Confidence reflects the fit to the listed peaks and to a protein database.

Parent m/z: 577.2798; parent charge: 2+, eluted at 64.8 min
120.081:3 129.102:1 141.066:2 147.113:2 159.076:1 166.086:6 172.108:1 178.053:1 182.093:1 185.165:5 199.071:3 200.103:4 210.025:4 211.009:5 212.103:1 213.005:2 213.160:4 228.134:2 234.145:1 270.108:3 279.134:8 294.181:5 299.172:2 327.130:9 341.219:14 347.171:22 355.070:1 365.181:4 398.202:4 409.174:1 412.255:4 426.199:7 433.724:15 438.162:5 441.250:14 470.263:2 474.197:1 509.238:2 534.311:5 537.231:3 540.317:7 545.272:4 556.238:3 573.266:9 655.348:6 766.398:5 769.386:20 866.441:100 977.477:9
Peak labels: 147.113 [y1], 294.181 [y2], 441.250 [y3], 540.317 [y4], 655.348 [y5], 769.386 [y6], 866.441 [y7], 433.724 [y7^2], 159.076 [b2], 129.102 [y1-H2O], 977.477 [y8-H2O], 141.066 [b2-H2O], 270.108 [b3-H2O], 212.103 [internal PN], 327.130 [internal PND], 426.199 [internal PNDV], 509.238 [internal DVFF], 573.266 [internal PNDVF], 120.081 [Imm-F]
ID: ASEPNDVFFK
Match confidence: almost certain, 99%
Not ruled out: none found
Formula: C53H76N12O17 | Calculated mass: 1152.5451 Da | Precursor error: -0.1 ppm | Bond coverage: 8 of 9 | Protein match: Collagen alpha-3(VI) chain (COL6A3, P12111) | Protein positions: 2787-2796 | Residues the ladder does not order: A1-S2

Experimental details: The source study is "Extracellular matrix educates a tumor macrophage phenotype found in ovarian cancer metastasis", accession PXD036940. Sample source (organism): Homo sapiens. Sample conditions: clinical group: ovarian cancer metastasis; extract: ECM enrichment, urea solubilization, trypsin digest. Digestion: trypsin. MS/MS acquired on Q Exactive.